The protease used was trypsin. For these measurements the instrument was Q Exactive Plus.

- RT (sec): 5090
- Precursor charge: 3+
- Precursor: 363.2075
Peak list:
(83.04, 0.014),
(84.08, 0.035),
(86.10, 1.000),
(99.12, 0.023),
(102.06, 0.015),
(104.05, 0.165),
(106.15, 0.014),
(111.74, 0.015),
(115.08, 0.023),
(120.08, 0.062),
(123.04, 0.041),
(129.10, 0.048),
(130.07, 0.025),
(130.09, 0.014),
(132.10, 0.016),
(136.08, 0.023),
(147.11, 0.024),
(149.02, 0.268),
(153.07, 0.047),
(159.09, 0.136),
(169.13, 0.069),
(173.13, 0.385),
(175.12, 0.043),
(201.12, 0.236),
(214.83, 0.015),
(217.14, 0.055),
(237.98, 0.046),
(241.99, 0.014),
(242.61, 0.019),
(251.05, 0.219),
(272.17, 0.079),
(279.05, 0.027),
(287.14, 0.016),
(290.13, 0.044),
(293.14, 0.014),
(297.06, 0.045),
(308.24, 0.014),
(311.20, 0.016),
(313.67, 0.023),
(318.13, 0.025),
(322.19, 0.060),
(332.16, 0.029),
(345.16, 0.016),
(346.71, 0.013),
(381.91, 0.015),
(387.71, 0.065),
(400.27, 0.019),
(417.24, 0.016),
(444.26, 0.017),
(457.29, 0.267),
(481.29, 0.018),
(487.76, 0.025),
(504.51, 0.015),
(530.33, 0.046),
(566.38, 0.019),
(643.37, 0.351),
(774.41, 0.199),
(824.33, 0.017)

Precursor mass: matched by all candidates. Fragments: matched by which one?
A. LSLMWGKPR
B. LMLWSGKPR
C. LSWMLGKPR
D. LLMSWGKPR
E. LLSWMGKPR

A
Matched b and y ions: 10 for A, 5 for B, 7 for C, 7 for D and 7 for E.

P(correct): 99%
Matched peaks: 175.12 y1, 272.17 y2, 400.27 y3, 457.29 y4, 643.37 y5, 322.19 y5^2, 774.41 y6, 387.71 y6^2, 487.76 y8^2, 201.12 b2, 313.67 y5-NH3^2, 173.13 a2, 290.13 int(MW-CO), 318.13 int(MW), 332.16 int(SLM), 84.08 imm K-NH3, 86.10 imm L/I, 104.05 imm M, 159.09 imm W